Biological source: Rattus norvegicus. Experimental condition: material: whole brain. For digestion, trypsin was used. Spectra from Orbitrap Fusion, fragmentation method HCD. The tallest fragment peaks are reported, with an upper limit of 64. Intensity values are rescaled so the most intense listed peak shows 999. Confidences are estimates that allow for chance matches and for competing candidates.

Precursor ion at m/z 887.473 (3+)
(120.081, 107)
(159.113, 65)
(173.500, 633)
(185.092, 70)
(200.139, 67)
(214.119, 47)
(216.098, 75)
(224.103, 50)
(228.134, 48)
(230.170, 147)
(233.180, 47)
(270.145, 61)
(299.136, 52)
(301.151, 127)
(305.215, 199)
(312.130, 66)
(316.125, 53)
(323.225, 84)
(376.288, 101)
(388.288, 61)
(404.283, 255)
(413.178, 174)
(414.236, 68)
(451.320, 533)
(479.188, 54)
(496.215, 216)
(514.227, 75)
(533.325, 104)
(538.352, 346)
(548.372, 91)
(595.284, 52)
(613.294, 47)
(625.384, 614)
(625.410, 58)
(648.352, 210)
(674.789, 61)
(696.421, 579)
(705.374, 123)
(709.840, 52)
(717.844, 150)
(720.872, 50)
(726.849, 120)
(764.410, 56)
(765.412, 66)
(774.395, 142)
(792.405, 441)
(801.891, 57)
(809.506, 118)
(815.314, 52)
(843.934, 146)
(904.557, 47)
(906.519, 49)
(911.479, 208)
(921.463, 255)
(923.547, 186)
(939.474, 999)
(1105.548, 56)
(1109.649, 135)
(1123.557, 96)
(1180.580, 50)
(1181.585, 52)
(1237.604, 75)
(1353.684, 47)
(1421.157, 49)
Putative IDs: {"(tmtpro)-VEDGSFPSGGNTVSVNLASSK(tmtpro)": "99%"}
Formula: C102[13C]14H188N26[15N]4O40
Backbone bonds with an ion: 16 of 20
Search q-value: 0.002
Species: Rattus norvegicus
Neutral mass: 2659.397 Da
Residues whose order the peaks leave open: P7-S8, N11-V13, S14-V15
Fragment ions: 120.081 F immonium; 185.092 internal PS; 200.139 internal NL-CO; 214.119 internal VN; 216.098 internal NT; 228.134 internal NL; 299.136 internal PSGG; 301.151 internal SVN; 305.215 cleaved tag; 316.125 internal SGGN; 376.288 a1+; 404.283 b1+; 413.178 internal PSGGN; 414.236 internal SVNL; 451.320 y1+; 514.227 internal PSGGNT; 533.325 b2+; 538.352 y2+; 625.384 y3+; 648.352 b3+; 696.421 y4+; 705.374 b4+; 764.410 a5+; 774.395 b5-H2O+; 792.405 b5+; 809.506 y5+; 906.519 y6-NH3+; 911.479 a6+; 921.463 b6-H2O+; 923.547 y6+; 939.474 b6+; 1105.548 b8-H2O+; 1109.649 y8+; 1123.557 b8+; 1180.580 b9+; 1181.585 b9+ isotope; 1237.604 b10+